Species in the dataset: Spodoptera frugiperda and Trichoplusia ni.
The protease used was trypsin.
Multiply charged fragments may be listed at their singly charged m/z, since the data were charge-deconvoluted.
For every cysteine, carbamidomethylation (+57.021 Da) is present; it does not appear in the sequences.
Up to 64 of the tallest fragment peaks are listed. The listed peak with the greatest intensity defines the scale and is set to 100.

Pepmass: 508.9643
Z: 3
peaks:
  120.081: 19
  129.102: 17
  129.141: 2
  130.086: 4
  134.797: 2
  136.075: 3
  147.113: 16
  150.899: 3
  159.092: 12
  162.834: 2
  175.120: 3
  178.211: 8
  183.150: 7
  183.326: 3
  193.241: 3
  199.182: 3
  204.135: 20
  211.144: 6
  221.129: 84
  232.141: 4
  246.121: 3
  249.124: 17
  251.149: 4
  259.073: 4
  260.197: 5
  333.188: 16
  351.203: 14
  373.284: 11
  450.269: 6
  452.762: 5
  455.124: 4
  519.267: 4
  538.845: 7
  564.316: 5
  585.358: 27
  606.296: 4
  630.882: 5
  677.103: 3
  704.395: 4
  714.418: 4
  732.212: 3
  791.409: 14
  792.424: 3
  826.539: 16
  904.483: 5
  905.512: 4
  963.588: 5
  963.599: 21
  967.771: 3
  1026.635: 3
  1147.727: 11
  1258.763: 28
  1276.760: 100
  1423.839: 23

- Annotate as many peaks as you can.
  - 147.113: y1 +K
- 260.197: y2 +L
- 373.284: y3 +L
- 585.358: y5 +PN(+0.98)
- 826.539: y7 +LK
- 963.599: y8 +H
- 538.845: y9 2+ +L
- 1147.727: y10 +A
- 1276.760: y11 +E
- 1423.839: y12 +F
- 249.124: b2 +TF
- 129.102: y1-H2O
- 130.086: y1-NH3
- 1258.763: y11-H2O
- 221.129: a2
- 251.149: int LH
- 120.081: Imm-F

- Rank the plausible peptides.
  TFEALHLKPN(+0.98)LLK (prob. 98%)

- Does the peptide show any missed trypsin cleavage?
  It has none.

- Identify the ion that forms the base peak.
  The peak at m/z 1276.760 is the ion y11, which here means the last 11 residues (EALHLKPNLLK), charge 1+.

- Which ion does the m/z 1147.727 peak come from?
  Ion y10 is the peak at m/z 1147.727: the last 10 residues (ALHLKPNLLK), charge 1+.

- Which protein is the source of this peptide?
  RNA helicase (LOC118263311, A0A2H1VLL7, Spodoptera frugiperda), residues 80 to 92 (other genes whose proteins hold it: 1).